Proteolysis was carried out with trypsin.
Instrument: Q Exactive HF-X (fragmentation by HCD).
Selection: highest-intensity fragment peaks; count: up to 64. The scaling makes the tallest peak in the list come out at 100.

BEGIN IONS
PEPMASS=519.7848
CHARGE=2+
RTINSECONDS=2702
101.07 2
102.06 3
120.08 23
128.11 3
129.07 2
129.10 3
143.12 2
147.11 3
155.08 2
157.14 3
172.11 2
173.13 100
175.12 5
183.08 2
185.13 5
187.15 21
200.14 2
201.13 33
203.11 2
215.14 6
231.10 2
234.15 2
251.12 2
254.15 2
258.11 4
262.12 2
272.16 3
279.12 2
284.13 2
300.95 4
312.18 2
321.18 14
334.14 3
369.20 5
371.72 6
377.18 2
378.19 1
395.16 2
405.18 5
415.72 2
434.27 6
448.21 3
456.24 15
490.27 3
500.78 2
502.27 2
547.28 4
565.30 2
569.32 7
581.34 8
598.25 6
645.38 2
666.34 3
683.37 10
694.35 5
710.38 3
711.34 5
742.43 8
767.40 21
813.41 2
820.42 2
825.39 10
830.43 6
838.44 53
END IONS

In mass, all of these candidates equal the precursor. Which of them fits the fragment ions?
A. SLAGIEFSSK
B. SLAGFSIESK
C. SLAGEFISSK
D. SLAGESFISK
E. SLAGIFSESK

Option C. Matched b and y ions by option: 8 for A, 7 for B, 10 for C, 8 for D and 7 for E.

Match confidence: 99%
Identified fragments:
147.11 → y1
234.15 → y2
321.18 → y3
434.27 → y4
581.34 → y5
710.38 → y6
767.40 → y7
838.44 → y8
201.13 → b2
272.16 → b3
129.10 → y1-H2O
820.42 → y8-H2O
254.15 → b3-H2O
173.13 → a2
101.07 → int. AG-CO
129.07 → int. AG
157.14 → int. LA-CO
185.13 → int. LA
258.11 → int. AGE
334.14 → int. GEF
405.18 → int. AGEF
102.06 → imm(E)
120.08 → imm(F)